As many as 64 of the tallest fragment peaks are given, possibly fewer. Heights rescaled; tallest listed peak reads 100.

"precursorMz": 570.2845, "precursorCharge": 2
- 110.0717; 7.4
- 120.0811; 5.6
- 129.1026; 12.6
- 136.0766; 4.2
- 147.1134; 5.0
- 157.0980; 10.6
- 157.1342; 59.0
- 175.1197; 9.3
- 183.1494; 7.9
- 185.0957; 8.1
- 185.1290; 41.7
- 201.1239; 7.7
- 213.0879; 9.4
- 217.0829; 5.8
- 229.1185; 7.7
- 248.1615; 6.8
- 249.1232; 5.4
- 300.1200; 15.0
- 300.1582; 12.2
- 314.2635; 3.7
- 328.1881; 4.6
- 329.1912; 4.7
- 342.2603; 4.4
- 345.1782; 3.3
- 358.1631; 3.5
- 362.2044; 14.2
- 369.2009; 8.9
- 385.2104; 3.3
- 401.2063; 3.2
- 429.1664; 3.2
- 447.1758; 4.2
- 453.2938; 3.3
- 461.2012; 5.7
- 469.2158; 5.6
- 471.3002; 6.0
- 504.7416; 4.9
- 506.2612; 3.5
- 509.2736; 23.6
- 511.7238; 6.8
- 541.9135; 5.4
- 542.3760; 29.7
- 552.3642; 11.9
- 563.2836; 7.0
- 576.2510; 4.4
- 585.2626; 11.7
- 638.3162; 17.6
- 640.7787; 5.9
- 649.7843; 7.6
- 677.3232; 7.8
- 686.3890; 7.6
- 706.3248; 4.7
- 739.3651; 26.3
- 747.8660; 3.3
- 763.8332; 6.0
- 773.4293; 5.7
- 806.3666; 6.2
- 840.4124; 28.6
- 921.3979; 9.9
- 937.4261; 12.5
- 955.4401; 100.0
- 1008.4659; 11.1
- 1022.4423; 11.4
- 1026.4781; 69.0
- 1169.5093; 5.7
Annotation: y1 +K = 147.11; y2 +T = 248.16; y3 +N = 362.20; y4 +F = 509.27; y5 +E = 638.32; y6 +T = 739.37; y7 +T = 840.41; y8 +N(deam) = 955.44; y9 +A = 1026.48; b2 +IA = 185.13; b3 +N(deam) = 300.16; b4 +T = 401.21; y1-H2O = 129.10; y3-NH3 = 345.18; y8-H2O = 937.43; y8-H2O^2 = 469.22; y9-H2O = 1008.47; y9-H2O^2 = 504.74; a2 = 157.13; internal-N(deam)T = 217.08; internal-N(deam)TTE = 447.18; Imm-F = 120.08
Likeliest peptide: IAN(deam)TTEFNTK (99%)
PTMs: deamidation on N3
Precursor error: +3.4 ppm
Matched intensity: 61%
Residues the ladder does not order: none

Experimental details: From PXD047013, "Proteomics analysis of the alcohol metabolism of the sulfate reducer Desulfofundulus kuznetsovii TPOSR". Species: Desulfofundulus sp. TPOSR. enzyme=trypsin. Note that the data were acquired on Orbitrap Exploris 480 with HCD fragmentation.